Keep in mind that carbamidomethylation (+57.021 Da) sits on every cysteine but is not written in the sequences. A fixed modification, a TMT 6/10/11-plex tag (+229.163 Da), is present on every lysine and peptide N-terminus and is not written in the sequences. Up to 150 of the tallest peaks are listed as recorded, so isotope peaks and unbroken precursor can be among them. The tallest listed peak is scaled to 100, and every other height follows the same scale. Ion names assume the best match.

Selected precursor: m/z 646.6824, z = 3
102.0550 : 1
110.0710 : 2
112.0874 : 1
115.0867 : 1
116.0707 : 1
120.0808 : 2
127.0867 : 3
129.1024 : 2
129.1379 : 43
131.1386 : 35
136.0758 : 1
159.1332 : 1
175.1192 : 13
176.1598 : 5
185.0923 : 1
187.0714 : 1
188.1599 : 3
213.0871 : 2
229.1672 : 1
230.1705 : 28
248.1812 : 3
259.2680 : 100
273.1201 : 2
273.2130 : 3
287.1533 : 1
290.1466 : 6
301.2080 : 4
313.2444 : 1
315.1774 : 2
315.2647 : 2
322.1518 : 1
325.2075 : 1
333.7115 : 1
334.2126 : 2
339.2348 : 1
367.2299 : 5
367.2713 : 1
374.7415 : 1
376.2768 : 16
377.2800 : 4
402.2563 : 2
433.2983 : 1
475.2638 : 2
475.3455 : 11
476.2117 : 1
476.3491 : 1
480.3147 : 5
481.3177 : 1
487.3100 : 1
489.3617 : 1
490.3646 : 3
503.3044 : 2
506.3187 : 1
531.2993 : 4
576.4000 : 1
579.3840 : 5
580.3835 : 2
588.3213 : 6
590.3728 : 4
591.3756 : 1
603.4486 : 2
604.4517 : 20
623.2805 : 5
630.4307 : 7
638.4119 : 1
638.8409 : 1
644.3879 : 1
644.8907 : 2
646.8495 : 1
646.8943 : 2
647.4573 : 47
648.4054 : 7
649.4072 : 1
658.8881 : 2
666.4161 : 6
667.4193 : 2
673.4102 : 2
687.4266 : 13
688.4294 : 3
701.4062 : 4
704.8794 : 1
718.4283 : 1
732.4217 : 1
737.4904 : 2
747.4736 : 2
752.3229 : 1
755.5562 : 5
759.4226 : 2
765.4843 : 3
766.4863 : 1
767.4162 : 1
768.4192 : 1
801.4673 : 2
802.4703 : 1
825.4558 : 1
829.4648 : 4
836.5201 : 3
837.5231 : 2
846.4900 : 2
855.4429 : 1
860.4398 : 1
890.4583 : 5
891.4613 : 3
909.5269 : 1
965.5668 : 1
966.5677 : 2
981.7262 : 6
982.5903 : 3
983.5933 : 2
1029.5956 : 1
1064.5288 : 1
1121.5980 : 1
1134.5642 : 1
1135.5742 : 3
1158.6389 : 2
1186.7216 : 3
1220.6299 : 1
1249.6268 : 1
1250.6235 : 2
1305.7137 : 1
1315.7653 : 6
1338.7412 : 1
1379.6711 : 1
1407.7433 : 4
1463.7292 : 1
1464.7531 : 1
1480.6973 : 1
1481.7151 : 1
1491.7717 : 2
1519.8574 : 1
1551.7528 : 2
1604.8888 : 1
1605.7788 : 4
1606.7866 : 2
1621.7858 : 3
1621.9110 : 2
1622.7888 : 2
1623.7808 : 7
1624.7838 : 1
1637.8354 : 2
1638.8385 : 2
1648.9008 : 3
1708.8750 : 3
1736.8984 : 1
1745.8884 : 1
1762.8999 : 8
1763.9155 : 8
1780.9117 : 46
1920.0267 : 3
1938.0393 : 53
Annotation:
102.0550  imm(E)
112.0874  imm(R-NH3)
120.0808  imm(F)
129.1379  reporter
131.1386  reporter
175.1192  y1
230.1705  cleaved tag
273.1201  y2-NH3
273.2130  a1
290.1466  y2
301.2080  b1
402.2563  b2
476.2117  y4
503.3044  a3
531.2993  b3
588.3213  b4
623.2805  y5
673.4102  a5
701.4062  b5
752.3229  y6
801.4673  a6
802.4703  a6 iso1
829.4648  b6
1186.7216  b7
1315.7653  b8
1407.7433  y10
1519.8574  b10
1637.8354  y12
1638.8385  y12 iso1
1648.9008  b11
1938.0393  prec
Assignment: ATEGLQKEFGEDR - good
Precursor error: -0.3 ppm
Explained intensity: 34%
Protein: Pyruvate dehydrogenase E1 component subunit beta (pdhB, P21882)
Protein's organism: Bacillus subtilis
Observed mass: 1937.025 Da
Order not shown by the fragments: none

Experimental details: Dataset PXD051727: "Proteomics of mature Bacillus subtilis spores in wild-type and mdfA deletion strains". The sample was obtained from Bacillus subtilis PY79. Spores lysed in 8 M urea, reduced with TCEP, alkylated with chloroacetamide, digested with LysC and trypsin, C18 desalted, TMT10plex labelled, high-pH reversed-phase fractionated into 8 fractions; nano-UPLC C18 with Orbitrap Fusion Lumos HCD data-dependent acquisition. Conditions of this sample: strain: PY79; material: mature spores; extract: high pH reversed-phase peptide fraction; fraction: 3. Enzymatic digestion was performed using trypsin.